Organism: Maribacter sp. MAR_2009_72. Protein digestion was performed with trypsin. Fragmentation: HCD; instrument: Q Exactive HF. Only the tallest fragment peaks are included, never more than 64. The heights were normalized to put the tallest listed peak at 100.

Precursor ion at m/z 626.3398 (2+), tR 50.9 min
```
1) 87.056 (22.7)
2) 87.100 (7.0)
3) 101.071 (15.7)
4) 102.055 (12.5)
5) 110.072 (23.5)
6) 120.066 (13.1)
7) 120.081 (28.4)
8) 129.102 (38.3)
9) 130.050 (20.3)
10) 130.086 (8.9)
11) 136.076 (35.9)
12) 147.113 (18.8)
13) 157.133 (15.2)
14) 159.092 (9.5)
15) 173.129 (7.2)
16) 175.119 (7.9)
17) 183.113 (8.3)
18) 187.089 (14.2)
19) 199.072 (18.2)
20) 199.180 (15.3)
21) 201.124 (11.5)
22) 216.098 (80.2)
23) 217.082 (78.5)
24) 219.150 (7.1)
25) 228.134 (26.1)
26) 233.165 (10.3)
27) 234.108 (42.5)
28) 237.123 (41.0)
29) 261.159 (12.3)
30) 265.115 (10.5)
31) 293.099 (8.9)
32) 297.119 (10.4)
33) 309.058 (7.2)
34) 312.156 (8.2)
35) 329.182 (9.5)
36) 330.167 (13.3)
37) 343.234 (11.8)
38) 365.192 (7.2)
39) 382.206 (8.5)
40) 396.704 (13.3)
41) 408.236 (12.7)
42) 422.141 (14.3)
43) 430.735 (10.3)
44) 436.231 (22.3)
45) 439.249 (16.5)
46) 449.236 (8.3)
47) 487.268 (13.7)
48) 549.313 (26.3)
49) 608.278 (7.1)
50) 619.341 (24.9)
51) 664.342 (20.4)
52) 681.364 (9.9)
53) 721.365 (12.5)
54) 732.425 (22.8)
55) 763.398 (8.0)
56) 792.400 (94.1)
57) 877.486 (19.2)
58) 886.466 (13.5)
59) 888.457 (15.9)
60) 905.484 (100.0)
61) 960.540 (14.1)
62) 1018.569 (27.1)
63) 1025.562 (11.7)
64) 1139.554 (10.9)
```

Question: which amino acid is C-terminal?
That is threonine (T).

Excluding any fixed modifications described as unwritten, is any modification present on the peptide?
Nope.

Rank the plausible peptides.
AINHIDQLLNT
How sure: 99%

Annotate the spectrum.
120.07 y1, 234.11 y2, 436.23 b4, 549.31 b5, 664.34 b6, 792.40 b7, 396.70 b7^2+, 905.48 b8, 1018.57 b9, 102.06 y1-18, 216.10 y2-18, 217.08 y2-17, 329.18 y3-18, 330.17 y3-17, 888.46 b8-17, 157.13 a2, 408.24 a4, 877.49 a8, 228.13 int. IN, 365.19 int. INH, 87.06 Imm-N, 101.07 Imm-Q, 110.07 Imm-H

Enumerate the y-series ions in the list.
y1 and y2.

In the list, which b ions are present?
b4, b5, b6, b7, b8 and b9.

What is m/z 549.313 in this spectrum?
m/z 549.313: b5, the first 5 residues (AINHI), charge 1+.

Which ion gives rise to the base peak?
The ion observed at m/z 905.484 is b8. It represents the first 8 residues (AINHIDQL), charge 1+.